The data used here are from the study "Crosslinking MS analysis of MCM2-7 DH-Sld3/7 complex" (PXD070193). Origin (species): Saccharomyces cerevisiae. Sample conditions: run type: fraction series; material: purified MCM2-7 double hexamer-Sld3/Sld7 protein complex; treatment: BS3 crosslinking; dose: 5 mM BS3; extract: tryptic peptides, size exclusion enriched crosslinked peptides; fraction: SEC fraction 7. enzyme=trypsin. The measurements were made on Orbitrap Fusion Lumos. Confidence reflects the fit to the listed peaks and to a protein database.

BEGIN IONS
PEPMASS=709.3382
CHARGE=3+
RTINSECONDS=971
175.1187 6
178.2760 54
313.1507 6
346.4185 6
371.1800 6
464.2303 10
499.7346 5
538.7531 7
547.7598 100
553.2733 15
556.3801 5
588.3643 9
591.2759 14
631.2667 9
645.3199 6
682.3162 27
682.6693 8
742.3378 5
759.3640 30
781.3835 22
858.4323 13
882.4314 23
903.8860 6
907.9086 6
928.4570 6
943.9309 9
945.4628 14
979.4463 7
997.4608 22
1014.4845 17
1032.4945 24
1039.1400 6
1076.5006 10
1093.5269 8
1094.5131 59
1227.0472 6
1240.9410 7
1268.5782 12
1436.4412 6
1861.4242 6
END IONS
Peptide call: KVNDSTNVSSPN(+0.98)TVETYNR [near certain]
Mass error: +0.2 ppm | Source protein: DNA replication regulator SLD3 (SLD3, P53135) | Protein's organism: Saccharomyces cerevisiae | Observed mass: 2124.993 Da | Stretches of unproven order: K1-T6, T16-N18
Peak identities: 175.12 (y(1)), 371.18 (b(7)-18^2+), 464.23 (b(9)-18^2+), 538.75 (y(9)-18^2+), 547.76 (y(9)^2+), 553.27 (y(4)), 591.28 (y(10)^2+), 645.32 (b(6)), 682.32 (y(5)), 742.34 (b(7)-17), 759.36 (b(7)), 781.38 (y(6)), 858.43 (b(8)), 882.43 (y(7)), 945.46 (b(9)), 979.45 (y(8)-18), 997.46 (y(8)), 1014.48 (b(10)-18), 1032.49 (b(10)), 1076.50 (y(9)-18), 1094.51 (y(9)), 1268.58 (y(11))